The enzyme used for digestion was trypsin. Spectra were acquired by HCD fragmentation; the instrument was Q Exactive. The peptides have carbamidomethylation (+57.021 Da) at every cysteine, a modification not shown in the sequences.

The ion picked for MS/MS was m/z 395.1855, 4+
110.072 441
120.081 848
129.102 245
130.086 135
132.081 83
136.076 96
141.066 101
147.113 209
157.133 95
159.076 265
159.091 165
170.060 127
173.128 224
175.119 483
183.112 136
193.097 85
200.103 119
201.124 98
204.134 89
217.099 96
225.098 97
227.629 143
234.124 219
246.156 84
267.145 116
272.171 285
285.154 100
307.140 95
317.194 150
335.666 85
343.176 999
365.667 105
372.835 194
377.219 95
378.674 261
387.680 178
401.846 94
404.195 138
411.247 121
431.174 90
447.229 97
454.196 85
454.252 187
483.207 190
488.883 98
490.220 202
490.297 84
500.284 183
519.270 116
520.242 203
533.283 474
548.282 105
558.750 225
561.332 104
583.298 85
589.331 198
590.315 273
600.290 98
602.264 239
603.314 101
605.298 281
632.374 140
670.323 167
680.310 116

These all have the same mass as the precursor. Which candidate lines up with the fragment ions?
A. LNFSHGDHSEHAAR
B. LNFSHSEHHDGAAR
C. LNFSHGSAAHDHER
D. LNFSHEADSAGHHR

Candidate A: LNFSHGDHSEHAAR. Matched fragment ions of the b and y series: 15 for A, 9 for B, 7 for C and 7 for D.

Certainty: almost certain
Peak labels: imm(H) at 110.072, imm(F) at 120.081, y1 at 175.119, y4(2+) at 227.629, y2 at 246.156, y3 at 317.194, y6(2+) at 335.666, y10(3+) at 372.835, y11(3+) at 401.846, y7(2+) at 404.195, y4 at 454.252, y13(3+) at 488.883, y9(2+) at 490.220, y10(2+) at 558.750, y5 at 583.298, y11(2+) at 602.264, y6 at 670.323